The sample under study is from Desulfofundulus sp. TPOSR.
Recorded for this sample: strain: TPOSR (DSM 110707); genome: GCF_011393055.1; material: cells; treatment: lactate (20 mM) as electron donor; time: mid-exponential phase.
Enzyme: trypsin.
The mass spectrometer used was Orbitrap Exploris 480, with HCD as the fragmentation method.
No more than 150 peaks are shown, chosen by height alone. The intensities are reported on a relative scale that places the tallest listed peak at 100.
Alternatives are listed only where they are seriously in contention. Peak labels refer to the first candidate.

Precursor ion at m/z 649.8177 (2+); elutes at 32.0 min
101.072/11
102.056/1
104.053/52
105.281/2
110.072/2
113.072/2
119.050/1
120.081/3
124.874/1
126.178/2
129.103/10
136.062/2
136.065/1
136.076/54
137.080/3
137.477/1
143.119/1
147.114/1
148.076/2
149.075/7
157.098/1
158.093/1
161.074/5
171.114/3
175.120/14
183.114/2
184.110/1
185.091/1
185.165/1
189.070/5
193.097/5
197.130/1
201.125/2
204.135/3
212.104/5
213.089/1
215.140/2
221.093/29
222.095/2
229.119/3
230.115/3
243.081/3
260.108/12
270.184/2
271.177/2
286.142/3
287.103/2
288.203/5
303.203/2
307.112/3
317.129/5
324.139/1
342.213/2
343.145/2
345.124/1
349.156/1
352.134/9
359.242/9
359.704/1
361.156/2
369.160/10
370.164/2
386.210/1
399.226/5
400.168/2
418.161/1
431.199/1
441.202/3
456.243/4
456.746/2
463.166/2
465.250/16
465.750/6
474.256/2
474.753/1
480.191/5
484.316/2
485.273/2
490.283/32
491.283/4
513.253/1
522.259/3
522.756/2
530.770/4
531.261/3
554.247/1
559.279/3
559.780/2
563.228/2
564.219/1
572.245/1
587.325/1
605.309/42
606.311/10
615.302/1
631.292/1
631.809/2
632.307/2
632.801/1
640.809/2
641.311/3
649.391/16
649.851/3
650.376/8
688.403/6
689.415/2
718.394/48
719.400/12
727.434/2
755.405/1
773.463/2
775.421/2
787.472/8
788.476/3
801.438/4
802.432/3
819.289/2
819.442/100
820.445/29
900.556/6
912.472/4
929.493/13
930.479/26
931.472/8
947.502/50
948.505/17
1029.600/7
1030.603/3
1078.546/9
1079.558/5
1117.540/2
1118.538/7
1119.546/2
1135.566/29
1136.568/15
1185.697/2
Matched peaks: 175.120: y1 +R, 288.203: y2 +L, 359.242: y3 +A, 490.283: y4 +M, 605.309: y5 +D, 718.394: y6 +L, 359.704: y6(2+), 819.442: y7 +T, 947.502: y8 +Q, 474.256: y8(2+), 1078.546: y9 +M, 1135.566: y10 +G, 221.093: b2 +YG, 352.134: b3 +M, 480.191: b4 +Q, 158.093: y1-NH3, 271.177: y2-NH3, 342.213: y3-NH3, 801.438: y7-H2O, 929.493: y8-H2O, 930.479: y8-NH3, 465.250: y8-H2O(2+), 530.770: y9-H2O(2+), 531.261: y9-NH3(2+), 1118.538: y10-NH3, 559.279: y10-H2O(2+), 463.166: b4-NH3, 563.228: b5-H2O, 564.219: b5-NH3, 193.097: a2, 324.139: a3, 640.809: prec-H2O(2+), 641.311: prec-NH3(2+), 161.074: internal GM-CO, 189.070: internal GM, 197.130: internal TL-H2O, 201.125: internal LD-CO, 212.104: internal QT-H2O, 215.140: internal TL, 229.119: internal LD, 230.115: internal QT, 260.108: internal MQ, 317.129: internal GMQ, 343.145: internal MQT-H2O, 361.156: internal MQT, 431.199: internal LDMA, 101.072: imm. Q, 104.053: imm. M, 136.076: imm. Y, 137.080: imm. Y 13C, 222.095: b2 13C, 465.750: y8-H2O(2+) 13C, 474.753: y8(2+) 13C, 491.283: y4 13C, 559.780: y10-H2O(2+) 13C, 606.311: y5 13C, 719.400: y6 13C, 820.445: y7 13C, 948.505: y8 13C, 1079.558: y9 13C, 1119.546: y10-NH3 13C, 1136.568: y10 13C
Proposed peptide: YGMQTLDMALR
Assignment confidence: 0.99
Molecular formula: C55H91N15O17S2
Matched intensity: 78%
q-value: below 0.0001
Stretches of unproven order: none
Probably mixed in: LGVEIVTNAVVGK, 2+, precursor 649.89. Ions: 147.114: y1, 171.114: b2, 204.135: y2, 270.184: b3, 303.203: y3, 399.226: b4, 688.403: y7, 787.472: y8, 900.556: y9, 1029.600: y10